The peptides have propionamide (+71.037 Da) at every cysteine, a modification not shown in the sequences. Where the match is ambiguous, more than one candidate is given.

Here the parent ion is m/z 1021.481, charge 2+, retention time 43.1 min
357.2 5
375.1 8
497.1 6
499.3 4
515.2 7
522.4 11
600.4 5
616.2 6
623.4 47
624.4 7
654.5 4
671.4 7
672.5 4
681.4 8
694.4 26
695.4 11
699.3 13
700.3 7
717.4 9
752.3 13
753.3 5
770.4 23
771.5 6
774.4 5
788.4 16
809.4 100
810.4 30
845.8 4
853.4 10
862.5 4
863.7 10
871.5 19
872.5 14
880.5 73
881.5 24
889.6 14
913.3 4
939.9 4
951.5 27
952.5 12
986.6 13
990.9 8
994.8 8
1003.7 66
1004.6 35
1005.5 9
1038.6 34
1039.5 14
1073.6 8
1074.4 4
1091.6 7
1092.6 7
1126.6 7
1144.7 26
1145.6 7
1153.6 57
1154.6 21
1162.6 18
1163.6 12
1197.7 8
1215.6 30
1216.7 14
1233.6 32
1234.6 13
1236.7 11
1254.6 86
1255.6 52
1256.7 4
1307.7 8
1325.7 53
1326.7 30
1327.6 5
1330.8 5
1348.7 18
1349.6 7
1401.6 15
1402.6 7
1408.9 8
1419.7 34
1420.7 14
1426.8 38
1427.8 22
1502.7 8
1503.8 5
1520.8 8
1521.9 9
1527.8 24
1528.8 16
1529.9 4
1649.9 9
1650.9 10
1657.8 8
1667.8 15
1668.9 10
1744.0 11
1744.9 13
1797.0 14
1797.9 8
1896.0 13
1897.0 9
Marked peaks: y3-H2O (357.2); b6 (515.2); y4 (522.4); y5 (623.4); y5 isotope (624.4); y13-H2O++ (654.5); y6 (694.4); y6 isotope (695.4); b8-H2O (699.3); b8 (717.4); b9-H2O (770.4); b9-H2O isotope (771.5); b9 (788.4); y7 (809.4); y7 isotope (810.4); y8-H2O (862.5); b10-H2O (871.5); y8 (880.5); y8 isotope (881.5); b10 (889.6); y9 (951.5); y9 isotope (952.5); y10 (1038.6); y10 isotope (1039.5); b12-H2O (1073.6); b12-H2O isotope (1074.4); b12 (1091.6); b13-H2O (1144.7); b13-H2O isotope (1145.6); y11 (1153.6); y11 isotope (1154.6); b13 (1162.6); b13 isotope (1163.6); b14-H2O (1215.6); b14-H2O isotope (1216.7); b14 (1233.6); b14 isotope (1234.6); y12-H2O (1236.7); y12 (1254.6); y12 isotope (1255.6); y13-H2O (1307.7); y13 (1325.7); y13 isotope (1326.7); b15-H2O (1330.8); b15 (1348.7); b15 isotope (1349.6); b16-H2O (1401.6); y14-H2O (1408.9); b16 (1419.7); b16 isotope (1420.7); y14 (1426.8); y14 isotope (1427.8); b17-H2O (1502.7); b17 (1520.8); b17 isotope (1521.9); y15 (1527.8); y15 isotope (1528.8); b18-NH3 (1650.9); b18 (1667.8); b18 isotope (1668.9); y17 (1744.0); y17 isotope (1744.9); b20 or y19-H2O (1896.0)
Possible peptides:
#1 AGAVSETTATDSAAN(+0.98)ATFEVK (firm, 98%)
Mods: deamidation on N15
Formula: C85H136N22O36
Theoretical neutral mass: 2040.9488 Da
Explained intensity: 79%
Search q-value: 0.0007
Precursor neutral mass: 2040.947 Da

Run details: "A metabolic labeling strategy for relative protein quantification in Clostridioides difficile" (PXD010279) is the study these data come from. The sample material stems from Clostridioides difficile 630. The study establishes 15N metabolic labeling for relative protein quantification in Clostridioides difficile 630Δerm. Cytosolic proteomes of cells grown in complex medium (BHI) and two minimal media (CDMM, CDCM), harvested in late exponential and early stationary phase in biological triplicates, were spiked with a 15N-labelled heavy standard and compared with label-free quantification (NSAF, LFQ). Recorded for this sample: strain: 630Δerm; material: cells; extract: cytosolic protein fraction; medium: brain heart infusion (BHI) complex medium; time: late exponential phase; internal standard: 15N-labelled cells grown on 15N-CDCM. Proteins were subjected to digestion with trypsin. Mass spectrometer: LTQ Orbitrap Velos. Fragmentation method: CID. Fragment tolerance: 0.5 m/z.